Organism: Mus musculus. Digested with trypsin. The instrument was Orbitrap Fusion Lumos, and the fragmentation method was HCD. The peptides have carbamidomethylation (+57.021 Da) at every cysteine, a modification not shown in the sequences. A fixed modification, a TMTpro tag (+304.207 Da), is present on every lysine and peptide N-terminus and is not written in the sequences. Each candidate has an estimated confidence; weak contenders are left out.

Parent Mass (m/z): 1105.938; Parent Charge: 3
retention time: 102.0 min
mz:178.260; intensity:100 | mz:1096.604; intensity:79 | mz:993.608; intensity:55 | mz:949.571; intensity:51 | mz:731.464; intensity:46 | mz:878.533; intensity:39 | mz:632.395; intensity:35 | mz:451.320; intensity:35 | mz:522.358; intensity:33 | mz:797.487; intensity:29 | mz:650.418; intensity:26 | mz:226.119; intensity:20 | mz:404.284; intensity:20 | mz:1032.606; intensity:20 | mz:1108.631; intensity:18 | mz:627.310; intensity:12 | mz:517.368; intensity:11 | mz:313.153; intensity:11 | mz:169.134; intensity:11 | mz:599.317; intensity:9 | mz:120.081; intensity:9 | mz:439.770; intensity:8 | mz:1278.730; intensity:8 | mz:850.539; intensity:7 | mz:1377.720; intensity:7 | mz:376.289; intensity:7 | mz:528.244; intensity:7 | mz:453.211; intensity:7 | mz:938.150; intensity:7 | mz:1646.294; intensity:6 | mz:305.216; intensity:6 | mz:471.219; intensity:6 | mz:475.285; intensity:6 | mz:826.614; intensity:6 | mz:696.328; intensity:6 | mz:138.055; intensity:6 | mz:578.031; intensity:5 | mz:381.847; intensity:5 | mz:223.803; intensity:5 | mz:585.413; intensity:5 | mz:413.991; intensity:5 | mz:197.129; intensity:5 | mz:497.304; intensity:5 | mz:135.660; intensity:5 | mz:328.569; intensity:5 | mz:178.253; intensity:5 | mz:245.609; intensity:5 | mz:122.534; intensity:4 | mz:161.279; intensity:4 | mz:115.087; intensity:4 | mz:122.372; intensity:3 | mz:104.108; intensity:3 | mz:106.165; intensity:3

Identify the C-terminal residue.
Lysine, symbol K.

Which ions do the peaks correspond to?
451.320 is y1 +K | 522.358 is y2 +A | 650.418 is y3 +Q | 797.487 is y4 +F | 993.608 is y6 +PV | 497.304 is y6++ | 1108.631 is y7 +D | 1278.730 is y9 +AV | 404.284 is b1 +V | 517.368 is b2 +I | 632.395 is b3 +D | 731.464 is b4 +V | 878.533 is b5 +F | 949.571 is b6 +A | 1096.604 is b7 +M(ox) | 1032.606 is b7-CH4SO | 376.289 is a1 | 850.539 is a5 | 169.134 is int. PV-CO | 197.129 is int. PV | 226.119 is int. PQ | 313.153 is int. PQS | 471.219 is int. PQSGT | 528.244 is int. PQSGTG | 120.081 is immonium F | 305.216 is tag ion

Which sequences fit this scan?
VIDVFAM(ox)PQSGTGVSVEAVDPVFQAK (prob. 99%)

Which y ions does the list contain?
y1, y2, y3, y4, y6, y7 and y9.

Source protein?
26S proteasome non-ATPase regulatory subunit 14 (Psmd14, O35593), residues 69 to 94.

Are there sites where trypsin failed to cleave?
There are none.

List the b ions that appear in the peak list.
b1, b2, b3, b4, b5, b6 and b7.